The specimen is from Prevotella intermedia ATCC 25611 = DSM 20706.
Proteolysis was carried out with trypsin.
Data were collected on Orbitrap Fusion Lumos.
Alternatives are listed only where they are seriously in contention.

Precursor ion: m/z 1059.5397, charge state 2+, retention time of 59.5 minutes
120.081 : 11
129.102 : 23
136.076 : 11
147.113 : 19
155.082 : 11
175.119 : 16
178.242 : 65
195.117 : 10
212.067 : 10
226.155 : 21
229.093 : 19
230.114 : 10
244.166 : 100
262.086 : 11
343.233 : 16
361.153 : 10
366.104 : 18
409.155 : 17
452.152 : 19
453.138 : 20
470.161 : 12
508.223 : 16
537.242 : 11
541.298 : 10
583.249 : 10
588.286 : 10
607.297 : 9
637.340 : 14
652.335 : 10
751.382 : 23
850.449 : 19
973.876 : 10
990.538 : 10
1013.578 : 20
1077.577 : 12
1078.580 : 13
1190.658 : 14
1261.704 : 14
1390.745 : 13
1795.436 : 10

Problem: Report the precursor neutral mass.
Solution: 2117.065 Da [(m/z − 1.00728) × 2].

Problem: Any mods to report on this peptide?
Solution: Yes. On the peptide: oxidation on M16.

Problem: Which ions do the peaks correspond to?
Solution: {"y1 +K": 147.113, "y2 +P": 244.166, "y3 +V": 343.233, "y5 +M(+15.99)F": 637.340, "y6 +N": 751.382, "y7 +V": 850.449, "y9 +NI": 1077.577, "y10 +I": 1190.658, "y11 +A": 1261.704, "y12 +E": 1390.745, "b2 +NN": 229.093, "y1-H2O": 129.102, "y2-H2O": 226.155, "y9-CH4SO": 1013.578, "b2-NH3": 212.067, "b6-NH3": 470.161, "b7-NH3": 583.249, "int(NM(+15.99))": 262.086, "int(VNM(+15.99))": 361.153, "int(NM(+15.99)F)": 409.155, "int(VNM(+15.99)F)": 508.223, "Imm-F": 120.081, "y9 M+1": 1078.580}

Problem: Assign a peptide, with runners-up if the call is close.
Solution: NNGGGSLQEAINIVNM(+15.99)FVPK
How sure: near certain
Runners-up: none in contention

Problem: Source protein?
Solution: Peptidase S41 (CTM58_08810, A0A2M8TWB3), residues 236 to 255; the same sequence is also encoded elsewhere (other genes: 10).

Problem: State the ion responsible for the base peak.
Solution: That peak, m/z 244.166, is y2: the last 2 residues (PK), charge 1+.

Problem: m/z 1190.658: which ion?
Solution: The peak at m/z 1190.658 comes from y10, that is, the last 10 residues (INIVNMFVPK), charge 1+.

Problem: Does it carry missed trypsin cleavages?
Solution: Missed sites: 0.